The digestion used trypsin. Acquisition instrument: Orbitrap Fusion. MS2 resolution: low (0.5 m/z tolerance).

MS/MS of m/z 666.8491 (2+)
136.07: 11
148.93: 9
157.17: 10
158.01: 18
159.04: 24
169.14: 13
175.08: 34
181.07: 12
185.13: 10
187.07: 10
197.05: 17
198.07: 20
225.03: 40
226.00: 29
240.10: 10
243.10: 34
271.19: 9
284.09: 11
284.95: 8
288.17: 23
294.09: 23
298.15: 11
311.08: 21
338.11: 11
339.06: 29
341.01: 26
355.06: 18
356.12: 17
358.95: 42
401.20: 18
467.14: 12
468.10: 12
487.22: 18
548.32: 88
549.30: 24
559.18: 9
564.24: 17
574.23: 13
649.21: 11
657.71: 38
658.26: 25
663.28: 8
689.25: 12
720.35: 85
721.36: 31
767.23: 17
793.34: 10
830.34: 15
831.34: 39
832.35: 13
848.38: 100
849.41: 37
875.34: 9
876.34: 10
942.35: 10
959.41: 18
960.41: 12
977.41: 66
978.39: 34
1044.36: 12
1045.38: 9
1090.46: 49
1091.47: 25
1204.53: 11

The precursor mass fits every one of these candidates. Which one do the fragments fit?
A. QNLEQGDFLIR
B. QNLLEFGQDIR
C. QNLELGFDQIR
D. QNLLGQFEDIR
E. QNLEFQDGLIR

(A)

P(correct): 99%
Interpreted peaks: {"157.17": "y1-H2O", "158.01": "y1-NH3", "175.08": "y1", "225.03": "b2-H2O", "243.10": "b2", "288.17": "y2", "338.11": "b3-H2O", "339.06": "b3-NH3", "356.12": "b3", "401.20": "y3", "467.14": "b4-H2O", "548.32": "y4", "549.30": "y4 isotope", "657.71": "p-H2O 2+", "663.28": "y5", "720.35": "y6", "721.36": "y6 isotope", "767.23": "b7-H2O", "848.38": "y7", "849.41": "y7 isotope", "959.41": "y8-H2O", "977.41": "y8", "978.39": "y8 isotope", "1090.46": "y9", "1091.47": "y9 isotope", "1204.53": "y10"}